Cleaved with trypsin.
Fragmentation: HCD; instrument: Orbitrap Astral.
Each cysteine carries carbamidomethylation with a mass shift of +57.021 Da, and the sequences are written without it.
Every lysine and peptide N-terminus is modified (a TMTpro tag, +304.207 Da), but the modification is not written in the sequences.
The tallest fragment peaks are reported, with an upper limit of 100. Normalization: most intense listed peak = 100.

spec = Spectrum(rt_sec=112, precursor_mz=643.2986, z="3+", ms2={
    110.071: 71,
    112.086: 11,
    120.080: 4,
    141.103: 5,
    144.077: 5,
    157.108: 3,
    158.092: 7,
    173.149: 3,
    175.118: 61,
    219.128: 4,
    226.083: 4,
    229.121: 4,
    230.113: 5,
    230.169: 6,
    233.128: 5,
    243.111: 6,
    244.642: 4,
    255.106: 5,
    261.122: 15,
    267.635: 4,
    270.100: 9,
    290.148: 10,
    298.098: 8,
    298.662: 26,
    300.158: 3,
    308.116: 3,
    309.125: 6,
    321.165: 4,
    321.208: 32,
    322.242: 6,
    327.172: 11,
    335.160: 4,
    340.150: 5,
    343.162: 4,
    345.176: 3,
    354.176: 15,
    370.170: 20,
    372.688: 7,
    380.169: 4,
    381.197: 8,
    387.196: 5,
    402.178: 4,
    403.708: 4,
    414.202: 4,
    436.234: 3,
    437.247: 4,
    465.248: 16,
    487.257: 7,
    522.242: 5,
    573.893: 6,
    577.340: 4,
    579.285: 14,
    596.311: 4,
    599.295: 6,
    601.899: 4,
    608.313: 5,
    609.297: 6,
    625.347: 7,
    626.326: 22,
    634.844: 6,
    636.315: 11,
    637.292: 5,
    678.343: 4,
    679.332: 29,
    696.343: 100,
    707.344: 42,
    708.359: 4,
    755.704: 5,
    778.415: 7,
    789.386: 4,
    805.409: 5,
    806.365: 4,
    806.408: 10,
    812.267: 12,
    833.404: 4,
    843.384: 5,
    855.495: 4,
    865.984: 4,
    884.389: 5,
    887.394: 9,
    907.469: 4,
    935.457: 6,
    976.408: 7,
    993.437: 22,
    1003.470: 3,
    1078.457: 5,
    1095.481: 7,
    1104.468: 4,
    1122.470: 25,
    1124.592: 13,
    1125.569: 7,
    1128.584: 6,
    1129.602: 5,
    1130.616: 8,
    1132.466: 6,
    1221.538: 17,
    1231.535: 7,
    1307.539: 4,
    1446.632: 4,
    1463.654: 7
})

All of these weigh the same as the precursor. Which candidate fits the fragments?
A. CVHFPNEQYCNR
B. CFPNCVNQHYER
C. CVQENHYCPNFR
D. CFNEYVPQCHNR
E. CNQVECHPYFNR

E fits best.

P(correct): 99%
Assigned peaks:
175.118  y1 +R
436.234  y3 +FN
599.295  y4 +Y
696.343  y5 +P
833.404  y6 +H
993.437  y7 +C
1122.470  y8 +E
1221.538  y9 +V
1463.654  y11 +NQ
465.248  b1 +C
579.285  b2 +N
707.344  b3 +Q
806.408  b4 +V
935.457  b5 +E
1095.481  b6 +C
157.108  y1-H2O
158.092  y1-NH3
679.332  y5-NH3
976.408  y7-NH3
1104.468  y8-H2O
1446.632  y11-NH3
789.386  b4-NH3
1078.457  b6-NH3
437.247  a1
778.415  a4
637.292  parent-H2O+++
233.128  int. PY-CO
243.111  int. NQ
261.122  int. PY
270.100  int. CH-CO
298.098  int. CH
110.071  H immonium
112.086  R-NH3 immonium
120.080  F immonium